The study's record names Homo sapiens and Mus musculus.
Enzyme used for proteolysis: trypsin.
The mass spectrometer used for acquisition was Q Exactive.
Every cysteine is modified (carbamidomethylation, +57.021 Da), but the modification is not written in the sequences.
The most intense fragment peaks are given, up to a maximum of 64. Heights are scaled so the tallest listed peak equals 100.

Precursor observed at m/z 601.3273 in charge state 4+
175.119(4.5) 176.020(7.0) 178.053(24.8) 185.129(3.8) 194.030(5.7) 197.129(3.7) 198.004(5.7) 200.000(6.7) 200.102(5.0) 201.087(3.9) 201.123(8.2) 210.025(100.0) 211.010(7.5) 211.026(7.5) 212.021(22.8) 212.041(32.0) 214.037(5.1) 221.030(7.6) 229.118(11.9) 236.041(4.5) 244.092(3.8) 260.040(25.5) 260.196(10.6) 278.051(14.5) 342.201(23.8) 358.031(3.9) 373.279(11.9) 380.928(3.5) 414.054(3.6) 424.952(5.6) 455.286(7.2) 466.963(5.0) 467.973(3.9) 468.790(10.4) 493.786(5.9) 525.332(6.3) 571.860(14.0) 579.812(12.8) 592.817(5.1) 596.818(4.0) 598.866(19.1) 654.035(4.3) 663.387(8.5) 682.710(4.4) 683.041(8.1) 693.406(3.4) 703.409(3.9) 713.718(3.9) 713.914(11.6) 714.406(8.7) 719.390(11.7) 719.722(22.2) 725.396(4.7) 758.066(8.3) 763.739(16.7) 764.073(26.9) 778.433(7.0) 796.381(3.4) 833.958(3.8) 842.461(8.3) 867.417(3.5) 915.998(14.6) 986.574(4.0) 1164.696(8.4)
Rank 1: IDQSKFQETEFLSPPRKVPR (0.99)
PTMs: none | Formula: C108H172N30O32 | Precursor error: +2.0 ppm | Explained intensity: 26% | Bond coverage: 12 of 19 | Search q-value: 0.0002 | Protein match: Lamina-associated polypeptide 2, isoform alpha (TMPO, P42166) | Organism: Homo sapiens | Precursor neutral mass: 2401.280 Da
Ion assignments:
- 175.119: y1
- 201.123: a2
- 229.118: b2
- 468.790: y8^2
- 525.332: y9^2
- 596.818: prec-18^4
- 598.866: y10^2
- 663.387: y11^2
- 682.710: y17^3
- 683.041: y17^3 M+1
- 713.914: y12^2
- 725.396: y18^3
- 763.739: y19^3
- 764.073: y19^3 M+1
- 778.433: y13^2
- 842.461: y14^2
- 915.998: y15^2